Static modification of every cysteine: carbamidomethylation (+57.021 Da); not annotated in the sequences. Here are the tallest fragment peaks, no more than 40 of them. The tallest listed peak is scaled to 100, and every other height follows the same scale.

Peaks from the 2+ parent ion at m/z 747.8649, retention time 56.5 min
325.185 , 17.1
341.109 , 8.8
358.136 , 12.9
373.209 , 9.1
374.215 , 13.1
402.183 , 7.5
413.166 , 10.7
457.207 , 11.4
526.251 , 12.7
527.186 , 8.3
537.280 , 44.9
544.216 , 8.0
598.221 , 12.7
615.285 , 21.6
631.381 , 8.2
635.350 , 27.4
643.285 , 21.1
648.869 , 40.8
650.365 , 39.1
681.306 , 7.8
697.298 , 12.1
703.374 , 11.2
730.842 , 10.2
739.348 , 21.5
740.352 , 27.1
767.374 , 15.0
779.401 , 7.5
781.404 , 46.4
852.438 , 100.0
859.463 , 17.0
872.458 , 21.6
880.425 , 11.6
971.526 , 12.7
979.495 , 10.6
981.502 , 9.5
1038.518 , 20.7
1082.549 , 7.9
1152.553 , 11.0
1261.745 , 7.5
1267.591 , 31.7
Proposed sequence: VQDNWAMLYAQR
Assignment confidence: very high, 99%
Next best: nothing close
Mods: none
Molecular formula: C66H99N19O19S
Theoretical neutral mass: 1493.7085 Da
Error: +4.5 ppm
Matched intensity: 55%
Cleavages seen: 8 of 11
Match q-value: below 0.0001
Precursor neutral mass: 1493.715 Da
Order not shown by the fragments: V1-Q2, A10-R12
Assigned peaks: 358.136 = int QDN, 374.215 = y3+, 457.207 = b4+, 537.280 = y4+, 544.216 = int QDNW, 615.285 = a5+, 643.285 = b5+, 650.365 = y5+, 697.298 = b6-NH3+, 739.348 = parent-NH3++, 781.404 = y6+, 852.438 = y7+, 1038.518 = y8+, 1152.553 = y9+, 1267.591 = y10+

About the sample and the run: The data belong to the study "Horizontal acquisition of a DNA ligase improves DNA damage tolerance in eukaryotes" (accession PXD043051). The analysed material came from Adineta vaga. Sample conditions: material: whole animal soluble protein extract. The peptides result from digestion with trypsin. The mass spectrometer used for acquisition was timsTOF Pro.